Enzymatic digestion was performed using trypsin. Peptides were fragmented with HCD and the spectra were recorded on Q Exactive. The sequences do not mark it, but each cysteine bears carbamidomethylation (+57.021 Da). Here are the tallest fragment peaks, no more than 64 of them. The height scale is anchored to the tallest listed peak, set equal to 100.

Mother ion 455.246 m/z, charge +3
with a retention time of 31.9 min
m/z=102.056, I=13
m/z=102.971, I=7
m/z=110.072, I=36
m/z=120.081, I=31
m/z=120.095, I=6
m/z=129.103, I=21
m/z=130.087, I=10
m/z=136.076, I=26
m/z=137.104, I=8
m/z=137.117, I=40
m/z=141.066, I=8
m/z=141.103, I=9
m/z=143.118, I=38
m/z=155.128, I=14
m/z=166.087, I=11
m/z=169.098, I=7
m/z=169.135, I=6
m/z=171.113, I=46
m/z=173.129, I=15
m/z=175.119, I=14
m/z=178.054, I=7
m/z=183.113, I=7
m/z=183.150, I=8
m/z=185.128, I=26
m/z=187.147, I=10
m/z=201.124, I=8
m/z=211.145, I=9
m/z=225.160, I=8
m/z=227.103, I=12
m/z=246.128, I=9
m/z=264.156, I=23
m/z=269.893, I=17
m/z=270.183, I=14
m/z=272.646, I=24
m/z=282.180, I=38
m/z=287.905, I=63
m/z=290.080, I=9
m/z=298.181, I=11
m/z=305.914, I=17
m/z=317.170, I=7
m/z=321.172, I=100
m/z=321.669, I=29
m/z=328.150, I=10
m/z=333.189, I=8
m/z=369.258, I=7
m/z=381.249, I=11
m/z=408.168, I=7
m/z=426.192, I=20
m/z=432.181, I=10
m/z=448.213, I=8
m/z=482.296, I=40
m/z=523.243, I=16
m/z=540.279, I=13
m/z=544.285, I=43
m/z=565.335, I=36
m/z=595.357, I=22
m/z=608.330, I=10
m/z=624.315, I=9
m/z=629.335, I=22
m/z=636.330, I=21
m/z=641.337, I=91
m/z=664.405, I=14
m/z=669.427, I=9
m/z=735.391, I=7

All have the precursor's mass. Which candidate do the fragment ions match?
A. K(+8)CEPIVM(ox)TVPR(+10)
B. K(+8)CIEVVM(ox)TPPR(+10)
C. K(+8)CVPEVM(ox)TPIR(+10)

The peptide is K(+8)CEPIVM(ox)TVPR(+10) (A). Ion types: b and y; matched: 9 for A, 2 for B and 1 for C.

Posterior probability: 0.99
Identified fragments: [(482.296, "y4+"), (282.180, "y2+"), (565.335, "y5-CH4SO+"), (185.128, "y1+"), (629.335, "y5+"), (636.330, "b5+"), (426.192, "b3+"), (523.243, "b4+"), (664.405, "y6-CH4SO+"), (102.056, "immonium E"), (381.249, "y3+"), (608.330, "a5+"), (735.391, "b6+")]